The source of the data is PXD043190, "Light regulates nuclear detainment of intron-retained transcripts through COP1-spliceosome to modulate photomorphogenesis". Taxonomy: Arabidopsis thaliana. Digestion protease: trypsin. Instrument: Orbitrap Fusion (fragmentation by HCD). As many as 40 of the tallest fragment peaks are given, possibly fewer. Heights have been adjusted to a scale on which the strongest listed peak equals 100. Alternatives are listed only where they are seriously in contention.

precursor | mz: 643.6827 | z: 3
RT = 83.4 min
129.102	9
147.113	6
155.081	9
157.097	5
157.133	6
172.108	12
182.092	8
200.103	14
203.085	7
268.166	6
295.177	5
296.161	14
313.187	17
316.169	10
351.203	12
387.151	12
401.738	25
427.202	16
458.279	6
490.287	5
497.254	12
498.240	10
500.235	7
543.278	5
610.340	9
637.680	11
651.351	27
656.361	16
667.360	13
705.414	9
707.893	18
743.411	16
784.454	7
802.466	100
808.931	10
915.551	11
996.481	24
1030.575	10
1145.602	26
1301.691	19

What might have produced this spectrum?
QAIMAIGVDDIPSKETLK - high

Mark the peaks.
147.113 -> y1 | 490.287 -> y4 | 705.414 -> y6 | 802.466 -> y7 | 401.738 -> y7++ | 915.551 -> y8 | 458.279 -> y8++ | 1030.575 -> y9 | 1145.602 -> y10 | 1301.691 -> y12 | 651.351 -> y12++ | 707.893 -> y13++ | 743.411 -> y14++ | 808.931 -> y15++ | 200.103 -> b2 | 313.187 -> b3 | 129.102 -> y1-H2O | 784.454 -> y7-H2O | 182.092 -> b2-H2O | 295.177 -> b3-H2O | 296.161 -> b3-NH3 | 427.202 -> b4-NH3 | 497.254 -> b5-H2O | 498.240 -> b5-NH3 | 610.340 -> b6-H2O | 667.360 -> b7-H2O | 996.481 -> b10-H2O | 172.108 -> a2 | 637.680 -> parent-H2O+++ | 157.097 -> int. GV | 203.085 -> int. MA | 316.169 -> int. AIM | 387.151 -> int. GVDD | 543.278 -> int. PSKET | 656.361 -> int. PSKETL

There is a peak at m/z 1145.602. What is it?
m/z 1145.602 is due to y10, that is, the last 10 residues (DDIPSKETLK), charge 1+.